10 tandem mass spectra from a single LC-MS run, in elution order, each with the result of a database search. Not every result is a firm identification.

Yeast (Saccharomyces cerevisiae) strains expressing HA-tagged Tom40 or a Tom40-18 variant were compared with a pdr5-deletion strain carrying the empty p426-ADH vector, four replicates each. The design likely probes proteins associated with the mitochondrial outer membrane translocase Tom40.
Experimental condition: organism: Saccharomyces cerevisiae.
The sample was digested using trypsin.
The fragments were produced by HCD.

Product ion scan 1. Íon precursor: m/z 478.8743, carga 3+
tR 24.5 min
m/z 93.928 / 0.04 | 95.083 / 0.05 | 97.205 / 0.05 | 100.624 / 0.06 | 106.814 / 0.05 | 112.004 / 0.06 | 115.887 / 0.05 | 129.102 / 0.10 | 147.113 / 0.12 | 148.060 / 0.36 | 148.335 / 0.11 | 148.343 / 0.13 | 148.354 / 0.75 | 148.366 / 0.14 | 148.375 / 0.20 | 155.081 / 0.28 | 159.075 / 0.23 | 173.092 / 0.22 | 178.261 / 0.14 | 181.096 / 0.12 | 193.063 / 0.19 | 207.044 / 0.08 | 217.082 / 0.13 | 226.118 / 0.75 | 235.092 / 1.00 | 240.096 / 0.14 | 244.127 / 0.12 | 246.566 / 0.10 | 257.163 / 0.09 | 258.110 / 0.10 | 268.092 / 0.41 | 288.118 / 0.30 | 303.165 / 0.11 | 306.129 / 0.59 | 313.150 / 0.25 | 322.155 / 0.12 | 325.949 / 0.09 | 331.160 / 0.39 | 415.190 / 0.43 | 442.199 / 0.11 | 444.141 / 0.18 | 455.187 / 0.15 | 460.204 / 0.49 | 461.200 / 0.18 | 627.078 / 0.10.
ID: unknown
Neutral mass: 1433.601 Da

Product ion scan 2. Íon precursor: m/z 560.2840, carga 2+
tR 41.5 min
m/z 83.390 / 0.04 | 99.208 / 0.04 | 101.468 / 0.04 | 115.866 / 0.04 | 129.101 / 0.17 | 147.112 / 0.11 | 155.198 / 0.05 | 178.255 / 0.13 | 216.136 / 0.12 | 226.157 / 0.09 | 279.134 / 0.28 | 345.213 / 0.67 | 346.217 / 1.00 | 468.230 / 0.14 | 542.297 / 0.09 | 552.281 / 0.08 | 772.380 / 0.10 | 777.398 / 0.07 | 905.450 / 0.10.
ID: no confident match
Neutral mass: 1118.553 Da

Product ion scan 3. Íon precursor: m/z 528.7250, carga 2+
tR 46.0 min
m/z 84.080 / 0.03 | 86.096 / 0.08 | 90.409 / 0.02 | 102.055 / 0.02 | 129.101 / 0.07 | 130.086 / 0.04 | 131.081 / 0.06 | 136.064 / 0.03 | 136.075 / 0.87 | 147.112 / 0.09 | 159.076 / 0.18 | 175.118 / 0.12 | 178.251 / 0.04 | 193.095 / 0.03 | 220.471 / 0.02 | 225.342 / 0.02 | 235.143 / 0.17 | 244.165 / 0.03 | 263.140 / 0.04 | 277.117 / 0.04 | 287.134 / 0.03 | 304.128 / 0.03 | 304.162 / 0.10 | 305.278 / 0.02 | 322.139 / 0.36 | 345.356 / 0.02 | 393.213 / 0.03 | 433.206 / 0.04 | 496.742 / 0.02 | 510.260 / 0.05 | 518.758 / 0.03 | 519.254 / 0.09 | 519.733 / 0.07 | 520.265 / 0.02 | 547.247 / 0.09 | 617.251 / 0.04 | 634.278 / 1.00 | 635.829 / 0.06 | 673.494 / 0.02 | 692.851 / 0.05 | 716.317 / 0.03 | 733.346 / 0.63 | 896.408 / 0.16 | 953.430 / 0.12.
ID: TYNMNEER
Chance of being right: 65%
Neutral mass: 1055.435 Da
Marked peaks:
* 175.118 = y1
* 304.162 = y2
* 433.206 = y3
* 547.247 = y4
* 287.134 = y2-NH3
* 102.055 = imm(E)
* 136.075 = imm(Y)

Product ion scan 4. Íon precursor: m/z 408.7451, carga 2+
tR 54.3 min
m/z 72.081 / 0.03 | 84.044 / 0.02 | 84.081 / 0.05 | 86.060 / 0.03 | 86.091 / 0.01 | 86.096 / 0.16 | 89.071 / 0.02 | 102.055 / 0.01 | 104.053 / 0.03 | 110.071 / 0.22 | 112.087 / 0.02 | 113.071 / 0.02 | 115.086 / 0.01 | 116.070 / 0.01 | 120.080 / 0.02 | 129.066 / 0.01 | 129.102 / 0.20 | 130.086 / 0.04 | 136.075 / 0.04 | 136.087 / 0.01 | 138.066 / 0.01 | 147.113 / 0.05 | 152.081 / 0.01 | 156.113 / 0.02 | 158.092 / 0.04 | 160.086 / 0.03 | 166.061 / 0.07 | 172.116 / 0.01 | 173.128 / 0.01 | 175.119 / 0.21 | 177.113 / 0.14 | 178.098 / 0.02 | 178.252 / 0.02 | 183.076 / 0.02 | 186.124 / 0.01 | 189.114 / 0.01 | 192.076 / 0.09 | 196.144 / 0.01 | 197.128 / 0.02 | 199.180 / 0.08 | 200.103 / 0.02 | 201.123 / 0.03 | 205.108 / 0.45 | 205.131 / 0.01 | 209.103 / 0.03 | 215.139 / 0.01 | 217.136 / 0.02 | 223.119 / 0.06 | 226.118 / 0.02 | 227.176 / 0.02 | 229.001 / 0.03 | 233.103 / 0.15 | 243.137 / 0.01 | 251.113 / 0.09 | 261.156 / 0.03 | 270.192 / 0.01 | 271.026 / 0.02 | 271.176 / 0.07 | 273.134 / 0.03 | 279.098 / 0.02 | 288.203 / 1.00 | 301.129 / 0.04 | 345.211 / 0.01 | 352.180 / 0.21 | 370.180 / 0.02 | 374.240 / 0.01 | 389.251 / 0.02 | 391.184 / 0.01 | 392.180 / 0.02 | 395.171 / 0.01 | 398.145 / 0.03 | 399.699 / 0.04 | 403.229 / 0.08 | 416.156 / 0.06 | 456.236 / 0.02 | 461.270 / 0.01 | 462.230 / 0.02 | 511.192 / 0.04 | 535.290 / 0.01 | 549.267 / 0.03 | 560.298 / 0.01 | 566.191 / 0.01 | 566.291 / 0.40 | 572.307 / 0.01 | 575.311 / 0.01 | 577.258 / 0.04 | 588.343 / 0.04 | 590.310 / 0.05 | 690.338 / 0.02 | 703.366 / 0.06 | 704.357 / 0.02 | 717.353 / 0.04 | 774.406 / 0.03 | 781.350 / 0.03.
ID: IIESINK
Chance of being right: 70%
Neutral mass: 815.476 Da
Marked peaks:
* 147.113 = y1
* 261.156 = y2
* 374.240 = y3
* 461.270 = y4
* 590.310 = y5
* 227.176 = b2
* 129.102 = y1-H2O
* 130.086 = y1-NH3
* 572.307 = y5-H2O
* 199.180 = a2
* 84.044 = imm(E-H2O)
* 84.081 = imm(K-NH3)
* 86.096 = imm(L/I)
* 102.055 = imm(E)

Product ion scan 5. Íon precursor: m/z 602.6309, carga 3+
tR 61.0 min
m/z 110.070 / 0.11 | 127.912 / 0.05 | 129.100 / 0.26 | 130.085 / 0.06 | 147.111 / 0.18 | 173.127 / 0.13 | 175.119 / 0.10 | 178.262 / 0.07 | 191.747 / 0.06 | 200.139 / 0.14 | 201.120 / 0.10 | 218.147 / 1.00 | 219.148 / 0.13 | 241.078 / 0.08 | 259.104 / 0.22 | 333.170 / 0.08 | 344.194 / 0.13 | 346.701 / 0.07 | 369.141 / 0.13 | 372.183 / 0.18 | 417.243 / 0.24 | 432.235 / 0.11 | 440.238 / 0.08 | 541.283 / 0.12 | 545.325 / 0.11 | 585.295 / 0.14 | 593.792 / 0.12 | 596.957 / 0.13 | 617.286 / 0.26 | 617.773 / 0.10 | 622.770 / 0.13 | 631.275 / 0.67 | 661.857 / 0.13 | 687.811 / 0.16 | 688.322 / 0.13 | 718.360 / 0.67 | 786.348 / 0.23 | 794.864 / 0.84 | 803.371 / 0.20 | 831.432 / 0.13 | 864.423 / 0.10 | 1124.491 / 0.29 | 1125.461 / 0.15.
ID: [-17.0265]-QEQDQIRNEHIVDAK
Chance of being right: 99%
Chemical formula: C75H120N24O28 | Backbone bonds with an ion: 10 of 14 | Neutral mass: 1804.871 Da
Marked peaks:
* 147.111 = y1
* 218.147 = y2
* 333.170 = y3
* 432.235 = y4
* 545.325 = y5
* 541.283 = y9 2+
* 661.857 = y11 2+
* 241.078 = b2
* 369.141 = b3
* 1124.491 = b9
* 631.275 = b10 2+
* 687.811 = b11 2+
* 794.864 = b13 2+
* 129.100 = y1-H2O
* 130.085 = y1-NH3
* 200.139 = y2-H2O
* 201.120 = y2-NH3
* 622.770 = b10-NH3 2+
* 786.348 = b13-NH3 2+
* 596.957 = parent-NH3 3+
* 110.070 = imm(H)

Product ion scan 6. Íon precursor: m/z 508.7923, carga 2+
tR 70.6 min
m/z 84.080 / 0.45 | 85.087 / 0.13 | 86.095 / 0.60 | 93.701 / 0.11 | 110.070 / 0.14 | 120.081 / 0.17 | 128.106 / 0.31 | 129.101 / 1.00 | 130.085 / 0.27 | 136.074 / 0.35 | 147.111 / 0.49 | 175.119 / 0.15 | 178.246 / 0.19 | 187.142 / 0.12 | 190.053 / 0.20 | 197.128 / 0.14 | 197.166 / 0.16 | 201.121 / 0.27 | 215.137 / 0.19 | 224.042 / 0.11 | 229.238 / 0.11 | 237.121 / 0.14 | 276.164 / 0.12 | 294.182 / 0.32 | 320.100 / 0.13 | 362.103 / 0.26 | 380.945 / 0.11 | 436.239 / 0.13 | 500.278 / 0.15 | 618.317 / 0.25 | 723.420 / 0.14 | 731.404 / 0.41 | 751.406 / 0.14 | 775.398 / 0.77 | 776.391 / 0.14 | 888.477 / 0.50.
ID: no reliable match
Neutral mass: 1015.570 Da

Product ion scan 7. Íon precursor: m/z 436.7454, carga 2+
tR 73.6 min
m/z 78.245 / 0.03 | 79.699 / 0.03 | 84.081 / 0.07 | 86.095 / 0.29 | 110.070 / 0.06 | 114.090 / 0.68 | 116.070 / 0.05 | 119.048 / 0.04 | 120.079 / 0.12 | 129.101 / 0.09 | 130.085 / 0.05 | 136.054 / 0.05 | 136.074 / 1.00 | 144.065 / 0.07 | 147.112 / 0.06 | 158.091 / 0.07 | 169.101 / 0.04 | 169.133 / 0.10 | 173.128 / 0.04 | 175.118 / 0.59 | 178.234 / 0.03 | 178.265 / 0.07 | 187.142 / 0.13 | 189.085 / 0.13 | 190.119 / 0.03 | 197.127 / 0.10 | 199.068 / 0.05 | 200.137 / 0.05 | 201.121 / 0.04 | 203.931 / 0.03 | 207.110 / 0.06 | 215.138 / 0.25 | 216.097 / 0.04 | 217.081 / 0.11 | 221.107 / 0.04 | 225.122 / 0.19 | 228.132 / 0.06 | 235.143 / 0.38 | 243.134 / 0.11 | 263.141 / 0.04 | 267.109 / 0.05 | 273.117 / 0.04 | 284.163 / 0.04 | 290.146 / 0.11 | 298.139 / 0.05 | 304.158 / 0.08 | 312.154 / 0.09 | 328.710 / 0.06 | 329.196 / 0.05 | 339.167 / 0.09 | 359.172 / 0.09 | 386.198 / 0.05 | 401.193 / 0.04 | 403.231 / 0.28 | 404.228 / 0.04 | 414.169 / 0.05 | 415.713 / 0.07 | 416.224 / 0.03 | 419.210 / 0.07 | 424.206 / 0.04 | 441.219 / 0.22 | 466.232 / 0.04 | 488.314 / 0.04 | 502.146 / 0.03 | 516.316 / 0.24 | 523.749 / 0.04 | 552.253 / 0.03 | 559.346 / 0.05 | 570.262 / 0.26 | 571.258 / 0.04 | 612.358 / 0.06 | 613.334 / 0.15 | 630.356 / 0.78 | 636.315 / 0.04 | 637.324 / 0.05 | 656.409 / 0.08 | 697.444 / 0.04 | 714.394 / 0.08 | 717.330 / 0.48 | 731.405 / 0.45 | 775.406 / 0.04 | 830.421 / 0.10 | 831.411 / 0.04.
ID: none found
Neutral mass: 871.476 Da

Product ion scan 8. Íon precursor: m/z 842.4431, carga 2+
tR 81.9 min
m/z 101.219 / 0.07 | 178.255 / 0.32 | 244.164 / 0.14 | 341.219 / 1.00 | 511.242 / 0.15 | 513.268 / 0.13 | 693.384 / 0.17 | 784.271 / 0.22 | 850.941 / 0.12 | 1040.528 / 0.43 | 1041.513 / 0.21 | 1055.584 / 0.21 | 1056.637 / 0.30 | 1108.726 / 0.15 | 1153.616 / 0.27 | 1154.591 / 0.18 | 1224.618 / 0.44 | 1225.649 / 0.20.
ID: TVELQEKPDLAESPK
Chance of being right: 50%
Neutral mass: 1682.872 Da
Marked peaks:
* 244.164 = y2
* 1040.528 = b9
* 1153.616 = b10
* 513.268 = y5-H2O
* 1224.618 = y11-NH3

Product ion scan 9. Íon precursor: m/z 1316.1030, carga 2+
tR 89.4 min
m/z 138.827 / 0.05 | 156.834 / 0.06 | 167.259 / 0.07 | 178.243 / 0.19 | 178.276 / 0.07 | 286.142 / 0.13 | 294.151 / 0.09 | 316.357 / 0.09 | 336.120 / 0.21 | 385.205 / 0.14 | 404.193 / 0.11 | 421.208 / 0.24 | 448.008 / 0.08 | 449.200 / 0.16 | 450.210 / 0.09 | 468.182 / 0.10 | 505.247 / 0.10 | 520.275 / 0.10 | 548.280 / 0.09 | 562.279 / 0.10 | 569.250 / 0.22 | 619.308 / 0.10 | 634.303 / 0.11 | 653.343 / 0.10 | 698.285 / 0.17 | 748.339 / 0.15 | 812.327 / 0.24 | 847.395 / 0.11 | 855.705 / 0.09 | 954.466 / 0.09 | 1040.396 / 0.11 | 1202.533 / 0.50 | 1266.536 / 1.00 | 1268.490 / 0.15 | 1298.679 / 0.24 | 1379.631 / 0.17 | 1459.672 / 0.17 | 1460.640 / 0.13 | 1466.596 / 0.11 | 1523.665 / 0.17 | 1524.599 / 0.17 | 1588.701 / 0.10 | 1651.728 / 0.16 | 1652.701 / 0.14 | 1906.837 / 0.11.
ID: YDGIVLATM[+15.9949]GAGSLPEEVNETC[+71.0371]M[+15.9949]K
Chance of being right: 90%
Neutral mass: 2630.191 Da
Marked peaks:
* 294.151 = y2
* 569.250 = y4
* 698.285 = y5
* 812.327 = y6
* 1266.536 = y10
* 1379.631 = y11
* 1523.665 = y13
* 1651.728 = y15
* 336.120 = b3
* 449.200 = b4
* 548.280 = b5
* 505.247 = y4-CH4SO
* 847.395 = y7-CH4SO
* 1202.533 = y10-CH4SO
* 1459.672 = y13-CH4SO
* 421.208 = a4
* 520.275 = a5
* 286.142 = int(DGI)

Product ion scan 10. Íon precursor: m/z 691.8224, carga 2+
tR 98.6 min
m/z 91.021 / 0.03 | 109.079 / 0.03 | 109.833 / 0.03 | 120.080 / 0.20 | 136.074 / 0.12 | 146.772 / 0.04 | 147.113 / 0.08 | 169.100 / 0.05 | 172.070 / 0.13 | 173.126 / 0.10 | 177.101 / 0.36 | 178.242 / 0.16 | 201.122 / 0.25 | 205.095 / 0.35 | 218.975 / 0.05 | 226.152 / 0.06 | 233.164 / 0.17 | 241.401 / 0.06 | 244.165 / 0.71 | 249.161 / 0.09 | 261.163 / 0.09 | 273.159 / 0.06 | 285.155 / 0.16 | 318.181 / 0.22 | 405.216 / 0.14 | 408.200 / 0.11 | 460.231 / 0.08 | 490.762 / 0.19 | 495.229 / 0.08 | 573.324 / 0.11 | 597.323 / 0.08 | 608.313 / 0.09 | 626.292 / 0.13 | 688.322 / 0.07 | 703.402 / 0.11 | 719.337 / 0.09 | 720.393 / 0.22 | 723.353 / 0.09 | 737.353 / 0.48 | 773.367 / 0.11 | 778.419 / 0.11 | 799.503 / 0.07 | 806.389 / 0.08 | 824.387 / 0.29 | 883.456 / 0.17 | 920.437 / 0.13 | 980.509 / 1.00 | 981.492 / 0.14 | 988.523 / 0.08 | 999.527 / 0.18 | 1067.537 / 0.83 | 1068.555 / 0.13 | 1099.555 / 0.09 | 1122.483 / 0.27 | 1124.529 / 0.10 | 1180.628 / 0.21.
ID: FLSDFFYSNSR
Chance of being right: 75%
Neutral mass: 1381.630 Da
Marked peaks:
* 626.292 = y5
* 773.367 = y6
* 1122.483 = y9
* 261.163 = b2
* 920.437 = b7
* 233.164 = a2
* 120.080 = imm(F)
* 136.074 = imm(Y)